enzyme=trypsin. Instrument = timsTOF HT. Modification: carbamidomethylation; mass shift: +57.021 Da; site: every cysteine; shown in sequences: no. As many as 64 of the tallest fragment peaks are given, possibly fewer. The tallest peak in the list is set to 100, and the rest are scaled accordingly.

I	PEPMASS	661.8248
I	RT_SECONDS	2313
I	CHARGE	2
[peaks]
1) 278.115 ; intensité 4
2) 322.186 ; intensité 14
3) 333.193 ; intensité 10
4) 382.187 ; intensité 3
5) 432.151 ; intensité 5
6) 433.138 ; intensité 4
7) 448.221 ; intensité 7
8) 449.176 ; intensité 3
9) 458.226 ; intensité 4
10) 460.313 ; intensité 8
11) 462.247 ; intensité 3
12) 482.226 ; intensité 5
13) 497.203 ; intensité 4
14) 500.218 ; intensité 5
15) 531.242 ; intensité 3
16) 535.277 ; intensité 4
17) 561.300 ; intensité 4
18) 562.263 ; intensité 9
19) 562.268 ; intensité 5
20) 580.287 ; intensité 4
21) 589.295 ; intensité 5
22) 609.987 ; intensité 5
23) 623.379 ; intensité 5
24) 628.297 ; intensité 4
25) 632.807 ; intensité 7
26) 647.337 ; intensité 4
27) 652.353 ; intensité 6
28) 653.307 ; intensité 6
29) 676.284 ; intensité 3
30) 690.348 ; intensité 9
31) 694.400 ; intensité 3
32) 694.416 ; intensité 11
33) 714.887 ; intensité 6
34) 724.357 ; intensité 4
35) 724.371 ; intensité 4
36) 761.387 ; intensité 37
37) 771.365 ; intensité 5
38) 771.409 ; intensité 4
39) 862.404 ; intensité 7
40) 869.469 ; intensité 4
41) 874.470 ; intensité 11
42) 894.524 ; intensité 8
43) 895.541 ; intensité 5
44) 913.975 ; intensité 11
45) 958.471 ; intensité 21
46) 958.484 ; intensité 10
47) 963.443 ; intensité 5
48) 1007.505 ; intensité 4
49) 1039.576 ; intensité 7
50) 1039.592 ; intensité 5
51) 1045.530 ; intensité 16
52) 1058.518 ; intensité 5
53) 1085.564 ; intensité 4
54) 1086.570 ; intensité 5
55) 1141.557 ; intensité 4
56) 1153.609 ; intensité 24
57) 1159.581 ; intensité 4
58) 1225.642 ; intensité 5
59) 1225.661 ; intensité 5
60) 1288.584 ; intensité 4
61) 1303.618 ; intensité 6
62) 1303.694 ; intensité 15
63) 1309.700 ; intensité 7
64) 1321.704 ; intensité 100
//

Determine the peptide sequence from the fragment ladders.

Precursor m/z 661.8248 at 2+ works out to 1321.635 Da neutral mass.

The y series goes from the C-terminus, and its starting value is water plus a proton (19.018):
y2 333.193: +314.175 = perhaps K + W (order unknown)
y3 448.221: +115.028 = D
y4 561.300: +113.079 = L/I
y5 690.348: +129.048 = E
y6 761.387: +71.039 = A
y7 874.470: +113.083 = L/I
y9 1045.530: +171.060 = perhaps G + N (order unknown)
y10 1159.581: +114.051 = N
Between the last y ion and the whole peptide (MH+): 163.06 = Y

b series, reading in from the N-terminus, initial value a proton (1.007):
b2 278.115: +277.108 = perhaps N + Y (order unknown)
b4 449.176: +171.061 = perhaps G + N (order unknown)
b5 562.263: +113.087 = L/I

These steps get as far as YN{171.061}LAELD{314.175}, leaving the gaps open. Mass does not tell L from I, so L stands for either.

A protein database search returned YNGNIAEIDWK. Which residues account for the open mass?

171.061 = GN (calculated 171.064)
314.175 = WK (calculated 314.174)
The whole peptide comes to 1321.630 Da, against 1321.635 measured.

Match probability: 0.99
Assigned peaks: {"278.115": "b2+", "333.193": "y2+", "432.151": "b4-NH3+", "448.221": "y3+", "449.176": "b4+", "561.300": "y4+", "562.263": "b5+", "580.287": "y10++", "653.307": "prec-NH3++", "690.348": "y5+", "761.387": "y6+", "874.470": "y7+", "1045.530": "y9+", "1141.557": "y10-H2O+", "1159.581": "y10+"}